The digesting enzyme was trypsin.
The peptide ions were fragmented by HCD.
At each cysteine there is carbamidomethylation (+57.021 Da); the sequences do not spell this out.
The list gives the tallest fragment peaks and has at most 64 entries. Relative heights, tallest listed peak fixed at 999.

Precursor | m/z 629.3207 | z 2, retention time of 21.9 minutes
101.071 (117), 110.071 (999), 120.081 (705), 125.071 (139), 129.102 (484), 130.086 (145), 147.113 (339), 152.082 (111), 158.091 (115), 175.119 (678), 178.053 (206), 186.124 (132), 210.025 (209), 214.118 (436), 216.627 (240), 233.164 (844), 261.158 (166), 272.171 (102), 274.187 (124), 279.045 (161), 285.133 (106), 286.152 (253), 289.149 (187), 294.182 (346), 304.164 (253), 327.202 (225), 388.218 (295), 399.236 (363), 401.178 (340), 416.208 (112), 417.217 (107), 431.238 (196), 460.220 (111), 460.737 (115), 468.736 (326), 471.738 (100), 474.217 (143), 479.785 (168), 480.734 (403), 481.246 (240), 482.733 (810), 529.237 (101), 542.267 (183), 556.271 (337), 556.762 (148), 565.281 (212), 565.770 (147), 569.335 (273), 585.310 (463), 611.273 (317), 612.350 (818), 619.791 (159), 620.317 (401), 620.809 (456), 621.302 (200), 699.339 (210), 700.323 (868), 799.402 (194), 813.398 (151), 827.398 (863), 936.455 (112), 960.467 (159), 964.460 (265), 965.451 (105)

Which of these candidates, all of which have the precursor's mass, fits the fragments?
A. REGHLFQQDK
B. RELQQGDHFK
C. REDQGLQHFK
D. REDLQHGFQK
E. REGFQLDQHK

REDQGLQHFK, labeled C. Matches (b and y ions) = 3 for A, 9 for B, 11 for C, 4 for D and 3 for E.

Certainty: confident, 99%
Explained peaks:
- imm(H), 110.07
- b7+, 827.40
- b8++, 482.73
- imm(F), 120.08
- y1-H2O+, 129.10
- precursor-NH3++, 620.81
- precursor-H2O++, 620.32
- y2+, 294.18
- b3+, 401.18
- y1+, 147.11
- b9++, 556.27
- b8+, 964.46
- b2+, 286.15
- b6+, 699.34
- y3+, 431.24
- a7+, 799.40
- y4-NH3+, 542.27
- y1-NH3+, 130.09
- b8-NH3++, 474.22
- imm(Q), 101.07
- b4+, 529.24